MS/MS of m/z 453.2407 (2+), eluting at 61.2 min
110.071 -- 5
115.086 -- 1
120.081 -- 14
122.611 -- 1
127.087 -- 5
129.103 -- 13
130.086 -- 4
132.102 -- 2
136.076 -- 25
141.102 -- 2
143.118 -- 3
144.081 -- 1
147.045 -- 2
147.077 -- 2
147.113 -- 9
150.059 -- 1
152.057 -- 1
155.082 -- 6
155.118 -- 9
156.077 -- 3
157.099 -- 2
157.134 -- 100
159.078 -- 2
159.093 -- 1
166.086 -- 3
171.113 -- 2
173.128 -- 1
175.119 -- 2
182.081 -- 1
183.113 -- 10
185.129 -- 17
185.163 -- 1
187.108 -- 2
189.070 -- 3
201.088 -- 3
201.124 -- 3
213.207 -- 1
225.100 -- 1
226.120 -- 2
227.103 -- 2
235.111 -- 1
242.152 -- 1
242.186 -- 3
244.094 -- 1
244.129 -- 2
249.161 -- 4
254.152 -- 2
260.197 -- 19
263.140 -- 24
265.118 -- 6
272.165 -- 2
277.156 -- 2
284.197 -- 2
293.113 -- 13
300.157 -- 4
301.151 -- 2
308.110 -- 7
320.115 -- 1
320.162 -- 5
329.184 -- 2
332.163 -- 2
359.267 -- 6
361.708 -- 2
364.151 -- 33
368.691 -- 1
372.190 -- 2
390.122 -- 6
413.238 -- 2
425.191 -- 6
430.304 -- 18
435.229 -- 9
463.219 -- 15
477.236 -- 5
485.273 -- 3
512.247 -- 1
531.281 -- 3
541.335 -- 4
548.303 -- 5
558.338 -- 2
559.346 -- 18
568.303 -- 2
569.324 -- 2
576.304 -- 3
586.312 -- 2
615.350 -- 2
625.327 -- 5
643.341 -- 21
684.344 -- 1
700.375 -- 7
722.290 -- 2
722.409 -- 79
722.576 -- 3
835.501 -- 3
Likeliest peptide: KDAGLTGPF (probable)
PTMs: none
Mass error: +1.6 ppm
Bonds covered: 6 of 8
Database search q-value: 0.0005
Protein: Aldehyde oxidase 6 (aox6, F1Q5R8)
Residues: 1287-1295
Protein's organism: Danio rerio
Measured neutral mass: 904.467 Da
Residues whose order the peaks leave open: K1-D2, A3-G4
Annotation: y1+ 166.086, y2+ 263.140, y3+ 320.162, b2+ 244.129, b4+ 372.190, b5+ 485.273, b6+ 586.312, b7+ 643.341, b2-H2O+ 226.120, b2-NH3+ 227.103, b6-H2O+ 568.303, b7-H2O+ 625.327, a7+ 615.350, imm F 120.081

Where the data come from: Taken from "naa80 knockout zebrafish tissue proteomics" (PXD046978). Species of origin: Danio rerio. Tissue lysis in NP-40 buffer, reduction/alkylation, protein aggregation capture on magnetic beads, trypsin/LysC digestion, C18 desalting; nanoLC 50 cm C18, 195 min gradient, Orbitrap Exploris 480 DDA Top15 HCD. Experimental condition: material: gut; genotype: wild type. Protease: trypsin. Spectra were acquired by HCD fragmentation; the instrument was Orbitrap Exploris 480.